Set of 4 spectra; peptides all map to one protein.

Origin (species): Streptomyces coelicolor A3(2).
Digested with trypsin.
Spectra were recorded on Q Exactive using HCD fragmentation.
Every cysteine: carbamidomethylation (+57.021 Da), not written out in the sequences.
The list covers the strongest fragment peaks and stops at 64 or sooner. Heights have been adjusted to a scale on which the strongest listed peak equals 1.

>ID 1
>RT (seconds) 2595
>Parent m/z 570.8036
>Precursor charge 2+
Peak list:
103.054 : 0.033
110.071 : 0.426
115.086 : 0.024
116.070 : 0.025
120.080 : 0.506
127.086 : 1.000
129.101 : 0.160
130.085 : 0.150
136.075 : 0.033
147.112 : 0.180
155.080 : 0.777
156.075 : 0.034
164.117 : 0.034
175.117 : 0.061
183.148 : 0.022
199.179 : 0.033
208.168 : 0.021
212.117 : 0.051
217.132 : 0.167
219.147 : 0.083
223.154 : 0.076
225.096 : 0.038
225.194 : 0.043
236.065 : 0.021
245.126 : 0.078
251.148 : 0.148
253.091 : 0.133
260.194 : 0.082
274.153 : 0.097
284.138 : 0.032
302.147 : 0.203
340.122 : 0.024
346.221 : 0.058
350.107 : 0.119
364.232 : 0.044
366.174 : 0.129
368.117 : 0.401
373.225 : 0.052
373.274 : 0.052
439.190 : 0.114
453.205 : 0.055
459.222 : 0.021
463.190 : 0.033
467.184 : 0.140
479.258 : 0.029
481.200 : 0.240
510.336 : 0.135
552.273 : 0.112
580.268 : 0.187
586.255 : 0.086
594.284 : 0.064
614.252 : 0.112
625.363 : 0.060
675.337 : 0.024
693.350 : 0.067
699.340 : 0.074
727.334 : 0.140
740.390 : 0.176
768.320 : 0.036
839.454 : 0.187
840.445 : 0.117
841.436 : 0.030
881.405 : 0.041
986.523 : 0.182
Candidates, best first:
1. GPFVDDHLIK, probability 0.99
What each peak is: 147.112: y1; 260.194: y2; 373.274: y3; 510.336: y4; 625.363: y5; 740.390: y6; 839.454: y7; 986.523: y8; 155.080: b2; 302.147: b3; 768.320: b7; 881.405: b8; 129.101: y1-H2O; 130.085: y1-NH3; 284.138: b3-H2O; 127.086: a2; 274.153: a3; 217.132: int. PF-CO; 223.154: int. HL-CO; 225.096: int. DH-CO; 245.126: int. PF; 251.148: int. HL; 253.091: int. DH; 364.232: int. HLI; 366.174: int. DHL; 368.117: int. DDH; 459.222: int. PFVD; 467.184: int. VDDH; 479.258: int. DHLI; 481.200: int. DDHL; 110.071: imm. H; 120.080: imm. F

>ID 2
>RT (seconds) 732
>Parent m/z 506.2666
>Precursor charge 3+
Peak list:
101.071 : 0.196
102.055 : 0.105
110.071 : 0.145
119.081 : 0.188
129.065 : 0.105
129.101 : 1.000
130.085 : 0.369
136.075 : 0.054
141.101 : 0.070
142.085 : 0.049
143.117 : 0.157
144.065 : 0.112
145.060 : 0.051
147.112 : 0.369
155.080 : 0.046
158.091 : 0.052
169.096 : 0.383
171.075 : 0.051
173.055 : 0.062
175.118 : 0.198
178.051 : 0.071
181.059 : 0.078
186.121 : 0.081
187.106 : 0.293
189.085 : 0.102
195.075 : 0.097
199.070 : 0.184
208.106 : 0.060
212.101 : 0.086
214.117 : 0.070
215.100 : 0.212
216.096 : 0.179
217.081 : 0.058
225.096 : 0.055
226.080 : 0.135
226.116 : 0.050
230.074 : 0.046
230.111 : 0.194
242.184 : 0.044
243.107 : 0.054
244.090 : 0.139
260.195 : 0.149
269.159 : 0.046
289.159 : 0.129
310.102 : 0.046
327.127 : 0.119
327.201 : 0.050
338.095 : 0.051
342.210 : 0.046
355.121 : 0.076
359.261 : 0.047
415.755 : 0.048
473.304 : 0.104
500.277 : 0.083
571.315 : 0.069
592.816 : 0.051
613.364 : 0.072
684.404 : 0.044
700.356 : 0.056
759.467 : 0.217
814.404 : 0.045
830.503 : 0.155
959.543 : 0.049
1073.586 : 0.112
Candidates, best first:
1. VDTQNEAGTKNVIK, probability 0.99
What each peak is: 147.112: y1; 260.195: y2; 359.261: y3; 473.304: y4; 759.467: y7; 830.503: y8; 415.755: y8++; 959.543: y9; 1073.586: y10; 215.100: b2; 129.101: y1-H2O; 130.085: y1-NH3; 242.184: y2-H2O; 592.816: y11-NH3++; 700.356: y13-H2O++; 187.106: a2; 212.101: int. AGT-H2O; 230.111: int. AGT; 327.201: int. NVI; 342.210: int. KNV; 101.071: imm. Q; 102.055: imm. E

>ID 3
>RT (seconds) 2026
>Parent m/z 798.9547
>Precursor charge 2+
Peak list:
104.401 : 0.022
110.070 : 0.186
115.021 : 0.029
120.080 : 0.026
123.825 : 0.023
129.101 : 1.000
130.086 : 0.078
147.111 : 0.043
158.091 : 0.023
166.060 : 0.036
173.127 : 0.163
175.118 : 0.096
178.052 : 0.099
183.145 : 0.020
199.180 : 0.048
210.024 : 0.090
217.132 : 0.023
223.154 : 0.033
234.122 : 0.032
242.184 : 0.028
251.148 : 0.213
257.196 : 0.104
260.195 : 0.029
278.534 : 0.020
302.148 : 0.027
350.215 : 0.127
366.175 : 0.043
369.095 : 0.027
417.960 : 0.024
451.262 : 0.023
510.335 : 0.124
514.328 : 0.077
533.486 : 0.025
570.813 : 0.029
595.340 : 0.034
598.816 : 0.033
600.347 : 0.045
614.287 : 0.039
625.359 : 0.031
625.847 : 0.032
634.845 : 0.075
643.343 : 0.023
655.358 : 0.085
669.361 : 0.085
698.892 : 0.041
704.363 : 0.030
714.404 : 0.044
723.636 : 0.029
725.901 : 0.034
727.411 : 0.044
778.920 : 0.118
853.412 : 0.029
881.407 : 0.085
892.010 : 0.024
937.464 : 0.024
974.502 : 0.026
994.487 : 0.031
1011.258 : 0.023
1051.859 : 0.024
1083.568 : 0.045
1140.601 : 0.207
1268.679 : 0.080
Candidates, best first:
1. SLKKGPFVDDHLIK, probability 0.99
What each peak is: 147.111: y1; 260.195: y2; 510.335: y4; 625.359: y5; 1083.568: y9; 1140.601: y10; 1268.679: y11; 634.845: y11++; 698.892: y12++; 514.328: b5; 669.361: b12++; 725.901: b13++; 129.101: y1-H2O; 130.086: y1-NH3; 242.184: y2-H2O; 625.847: y11-H2O++; 173.127: a2; 302.148: int. GPF; 366.175: int. DHL; 110.070: imm. H; 120.080: imm. F

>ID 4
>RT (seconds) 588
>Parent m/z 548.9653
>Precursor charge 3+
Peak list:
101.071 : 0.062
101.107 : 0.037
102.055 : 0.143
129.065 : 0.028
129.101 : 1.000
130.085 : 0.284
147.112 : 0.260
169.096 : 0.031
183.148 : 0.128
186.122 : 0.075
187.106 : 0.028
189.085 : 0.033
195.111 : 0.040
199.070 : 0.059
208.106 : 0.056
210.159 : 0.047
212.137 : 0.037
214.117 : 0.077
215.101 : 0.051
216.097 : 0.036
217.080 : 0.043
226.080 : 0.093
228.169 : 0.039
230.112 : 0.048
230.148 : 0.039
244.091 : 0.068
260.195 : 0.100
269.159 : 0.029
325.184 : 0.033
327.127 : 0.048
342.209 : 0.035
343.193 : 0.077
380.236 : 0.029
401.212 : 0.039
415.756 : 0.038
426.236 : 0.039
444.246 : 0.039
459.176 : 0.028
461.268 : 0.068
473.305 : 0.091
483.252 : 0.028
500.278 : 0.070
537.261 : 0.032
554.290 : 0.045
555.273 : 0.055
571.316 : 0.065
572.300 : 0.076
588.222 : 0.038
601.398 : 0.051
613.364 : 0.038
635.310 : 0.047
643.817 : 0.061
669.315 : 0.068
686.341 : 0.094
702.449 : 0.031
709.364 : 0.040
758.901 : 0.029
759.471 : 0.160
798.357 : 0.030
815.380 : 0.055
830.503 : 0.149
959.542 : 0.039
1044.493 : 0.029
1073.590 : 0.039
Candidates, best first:
1. KVDTQNEAGTKNVIK, probability 0.99
What each peak is: 147.112: y1; 260.195: y2; 473.305: y4; 601.398: y5; 702.449: y6; 759.471: y7; 380.236: y7++; 830.503: y8; 415.756: y8++; 959.542: y9; 1073.590: y10; 709.364: y13++; 758.901: y14++; 228.169: b2; 343.193: b3; 444.246: b4; 572.300: b5; 686.341: b6; 815.380: b7; 1044.493: b10; 643.817: b12++; 129.101: y1-H2O; 130.085: y1-NH3; 210.159: b2-H2O; 325.184: b3-H2O; 426.236: b4-H2O; 554.290: b5-H2O; 555.273: b5-NH3; 669.315: b6-NH3; 798.357: b7-NH3; 635.310: b12-NH3++; 101.107: a1; 129.065: int. AG; 186.122: int. NV-CO; 187.106: int. VD-CO; 189.085: int. DT-CO; 199.070: int. DT-H2O; 212.137: int. TK-H2O; 214.117: int. NV; 215.101: int. VD; 216.097: int. NE-CO; 217.080: int. DT; 226.080: int. NE-H2O; 230.112: int. TQ; 230.148: int. TK; 244.091: int. NE; 342.209: int. KNV; 401.212: int. GTKN; 101.071: imm. Q; 102.055: imm. E

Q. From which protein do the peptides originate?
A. Small ribosomal subunit protein uS19 (rpsS, Q9L0D6).

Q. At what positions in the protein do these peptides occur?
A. SLKKGPFVDDHLIK (4-17), GPFVDDHLIK (8-17), KVDTQNEAGTKNVIK (18-32), VDTQNEAGTKNVIK (19-32).

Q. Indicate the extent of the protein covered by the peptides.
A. They cover 31% of the protein, 29 of its 93 residues.